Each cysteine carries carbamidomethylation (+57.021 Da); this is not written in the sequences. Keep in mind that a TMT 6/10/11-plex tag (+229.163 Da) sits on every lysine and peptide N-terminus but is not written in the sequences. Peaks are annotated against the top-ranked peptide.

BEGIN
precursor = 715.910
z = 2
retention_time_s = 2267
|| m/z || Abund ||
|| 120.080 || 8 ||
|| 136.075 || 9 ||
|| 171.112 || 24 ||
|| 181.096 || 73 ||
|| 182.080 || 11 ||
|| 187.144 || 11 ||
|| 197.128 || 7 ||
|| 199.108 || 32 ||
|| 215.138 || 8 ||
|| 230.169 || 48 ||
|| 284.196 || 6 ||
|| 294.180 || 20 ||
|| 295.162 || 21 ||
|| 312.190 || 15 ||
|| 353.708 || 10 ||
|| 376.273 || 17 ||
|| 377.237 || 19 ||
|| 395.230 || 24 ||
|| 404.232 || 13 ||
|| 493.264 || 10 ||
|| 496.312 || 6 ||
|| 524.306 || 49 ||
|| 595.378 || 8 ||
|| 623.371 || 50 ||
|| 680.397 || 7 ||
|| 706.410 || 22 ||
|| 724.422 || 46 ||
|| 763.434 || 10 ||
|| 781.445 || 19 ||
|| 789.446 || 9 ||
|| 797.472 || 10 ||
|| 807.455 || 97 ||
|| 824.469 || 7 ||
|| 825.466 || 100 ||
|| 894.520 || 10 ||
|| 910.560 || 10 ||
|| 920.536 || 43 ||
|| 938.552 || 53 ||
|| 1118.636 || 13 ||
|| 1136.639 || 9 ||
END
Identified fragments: 182.080 y_1 | 295.162 y_2 | 493.264 y_4 | 377.237 b_1 | 524.306 b_2 | 623.371 b_3 | 724.422 b_4 | 825.466 b_5 | 938.552 b_6 | 1136.639 b_8 | 706.410 b_4-H2O | 807.455 b_5-H2O | 920.536 b_6-H2O | 1118.636 b_8-H2O | 496.312 a_2 | 595.378 a_3 | 797.472 a_5 | 910.560 a_6 | 171.112 internal PT-CO | 181.096 internal PT-H2O | 187.144 internal TL-CO | 197.128 internal TL-H2O | 199.108 internal PT | 215.138 internal TL | 294.180 internal TLP-H2O | 312.190 internal TLP | 120.080 immonium F | 136.075 immonium Y | 230.169 tag ion
Ranking:
1. FFVTTLPTIY: confident, 99%
Modifications: only the fixed ones; Formula: C69[13C]4H108N11[15N]O17; Calculated mass: 1429.8060 Da; Cleavages seen: 8 of 9; Observed mass: 1429.805 Da; Peptide ends: one end was not made by the enzyme; Order taken from the database: P7-T8

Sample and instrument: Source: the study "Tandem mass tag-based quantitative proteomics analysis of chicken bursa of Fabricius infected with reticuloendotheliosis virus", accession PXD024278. Sampled organism(s): Gallus gallus. Sample details: strain: specific-pathogen-free chicken; material: bursa of Fabricius; fraction: 8. Proteolysis was carried out with trypsin. Spectra were acquired by HCD fragmentation; the instrument was Q Exactive Plus.